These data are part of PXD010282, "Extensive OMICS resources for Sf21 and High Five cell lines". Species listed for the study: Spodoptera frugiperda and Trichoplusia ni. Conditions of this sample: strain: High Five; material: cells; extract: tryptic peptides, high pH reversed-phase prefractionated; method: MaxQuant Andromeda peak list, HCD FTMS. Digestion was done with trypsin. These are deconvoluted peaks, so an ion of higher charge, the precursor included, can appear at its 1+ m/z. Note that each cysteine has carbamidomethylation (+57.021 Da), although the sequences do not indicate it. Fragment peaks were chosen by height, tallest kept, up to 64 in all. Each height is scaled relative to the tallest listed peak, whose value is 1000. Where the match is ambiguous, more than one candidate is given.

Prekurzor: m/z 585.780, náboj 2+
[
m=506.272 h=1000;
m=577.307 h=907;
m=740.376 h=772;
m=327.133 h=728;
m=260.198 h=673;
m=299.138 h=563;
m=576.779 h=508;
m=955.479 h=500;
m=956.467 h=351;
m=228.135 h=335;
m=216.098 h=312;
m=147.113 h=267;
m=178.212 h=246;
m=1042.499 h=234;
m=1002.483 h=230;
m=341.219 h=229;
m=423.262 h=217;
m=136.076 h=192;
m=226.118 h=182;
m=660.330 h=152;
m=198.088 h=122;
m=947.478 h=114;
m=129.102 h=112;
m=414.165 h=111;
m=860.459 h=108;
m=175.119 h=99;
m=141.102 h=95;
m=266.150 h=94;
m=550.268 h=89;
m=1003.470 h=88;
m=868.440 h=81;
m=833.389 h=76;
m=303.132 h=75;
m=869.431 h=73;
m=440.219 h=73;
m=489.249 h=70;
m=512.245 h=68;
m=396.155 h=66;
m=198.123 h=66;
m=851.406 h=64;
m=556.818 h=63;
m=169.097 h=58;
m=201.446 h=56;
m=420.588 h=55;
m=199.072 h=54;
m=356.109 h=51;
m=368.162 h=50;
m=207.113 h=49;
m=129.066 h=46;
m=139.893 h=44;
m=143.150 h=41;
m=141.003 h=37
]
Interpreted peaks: 175.119: y1, 506.272: y4, 577.307: y5, 740.376: y6, 868.440: y7, 955.479: y8, 1042.499: y9, 216.098: b2, 303.132: b3, 489.249: y4-NH3, 851.406: y7-NH3, 198.088: b2-H2O, 199.072: b2-NH3, 414.165: b4-NH3, 576.779: prec-H2O 2+, 141.102: internal AP-CO, 169.097: internal AP, 136.076: immonium Y
Ranking:
1) QSSQYAPFSR [near certain, 99%]
Formula: C51H75N15O17 | Calculated mass: 1169.5465 Da | Bonds covered: 7 of 9 | Precursor neutral mass: 1169.545 Da